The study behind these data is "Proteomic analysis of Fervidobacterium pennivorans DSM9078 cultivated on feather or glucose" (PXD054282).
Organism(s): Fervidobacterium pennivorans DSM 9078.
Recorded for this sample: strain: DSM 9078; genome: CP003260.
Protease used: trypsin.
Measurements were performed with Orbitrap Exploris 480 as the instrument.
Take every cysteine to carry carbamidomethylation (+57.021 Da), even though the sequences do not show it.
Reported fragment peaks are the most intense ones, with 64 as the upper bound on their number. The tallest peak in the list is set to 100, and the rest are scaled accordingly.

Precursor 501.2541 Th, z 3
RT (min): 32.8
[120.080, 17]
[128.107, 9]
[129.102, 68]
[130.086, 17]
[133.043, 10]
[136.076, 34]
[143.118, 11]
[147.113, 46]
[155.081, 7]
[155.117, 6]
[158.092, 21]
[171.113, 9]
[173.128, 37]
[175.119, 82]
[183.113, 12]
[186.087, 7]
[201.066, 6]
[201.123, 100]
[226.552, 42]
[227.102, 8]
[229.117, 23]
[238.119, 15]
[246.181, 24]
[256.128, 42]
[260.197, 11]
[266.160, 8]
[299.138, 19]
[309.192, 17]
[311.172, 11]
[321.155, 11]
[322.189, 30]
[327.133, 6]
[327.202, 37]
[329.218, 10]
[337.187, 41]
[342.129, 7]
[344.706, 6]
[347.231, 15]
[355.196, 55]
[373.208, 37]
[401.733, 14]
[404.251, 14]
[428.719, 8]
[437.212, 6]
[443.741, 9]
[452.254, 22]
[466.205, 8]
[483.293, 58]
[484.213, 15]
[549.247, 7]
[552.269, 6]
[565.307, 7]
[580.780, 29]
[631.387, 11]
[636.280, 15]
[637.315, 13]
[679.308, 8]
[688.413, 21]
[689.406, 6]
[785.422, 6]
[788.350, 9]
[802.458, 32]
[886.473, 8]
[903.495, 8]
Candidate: DLIGGCTFHKPEK - 0.99
PTMs: only the fixed ones; Chemical formula: C66H104N18O20S; Monoisotopic mass: 1500.7395 Da; Matched intensity: 39%; From protein: Cobalamin binding protein (Ferpe_1994, H9UEU9); Position in protein: 460-472; Observed mass: 1500.740 Da; Residues whose order the peaks leave open: D1-L2, G5-C6, F8-K10, P11-E12
Assigned peaks:
F immonium 120.08
y1-H2O 129.10
y1-NH3 130.09
C(cam) immonium 133.04
y1 147.11
a2 201.12
b2 229.12
y5-NH3 2+ 311.17
y3-H2O 355.20
y3 373.21
y7 2+ 443.74
y4-H2O 483.29
y9 2+ 552.27
y10 2+ 580.78
y11 2+ 637.32
y6 785.42
y7 886.47